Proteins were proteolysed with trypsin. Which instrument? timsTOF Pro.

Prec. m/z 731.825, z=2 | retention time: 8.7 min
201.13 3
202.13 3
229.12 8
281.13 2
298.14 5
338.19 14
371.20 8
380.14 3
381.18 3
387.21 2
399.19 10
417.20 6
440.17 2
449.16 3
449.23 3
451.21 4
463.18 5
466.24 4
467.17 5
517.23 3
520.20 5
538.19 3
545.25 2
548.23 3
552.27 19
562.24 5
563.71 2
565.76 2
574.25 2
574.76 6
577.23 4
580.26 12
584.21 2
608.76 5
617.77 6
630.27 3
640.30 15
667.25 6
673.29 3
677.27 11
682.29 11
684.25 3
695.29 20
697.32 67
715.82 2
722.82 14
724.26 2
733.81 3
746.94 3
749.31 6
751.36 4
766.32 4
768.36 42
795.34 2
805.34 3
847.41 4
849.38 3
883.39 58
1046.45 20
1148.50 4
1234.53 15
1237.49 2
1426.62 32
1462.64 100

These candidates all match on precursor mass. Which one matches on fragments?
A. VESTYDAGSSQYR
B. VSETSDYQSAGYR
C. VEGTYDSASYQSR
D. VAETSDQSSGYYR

Option A: VESTYDAGSSQYR.

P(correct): 99%
Peak assignments:
a2	201.13
b2	229.12
b3-H2O	298.14
y2	338.19
internal TYD	380.14
b4-H2O	399.19
b4	417.20
y3	466.24
internal STYD	467.17
a5	552.27
b5-H2O	562.24
y10++	574.25
b5	580.26
y11-H2O++	608.76
y11++	617.77
y5	640.30
y12-H2O++	673.29
b6-H2O	677.27
y12++	682.29
b6	695.29
y6	697.32
parent-H2O++	722.82
b7	766.32
y7	768.36
b8-H2O	805.34
y8	883.39
y9	1046.45
y11	1234.53
parent	1462.64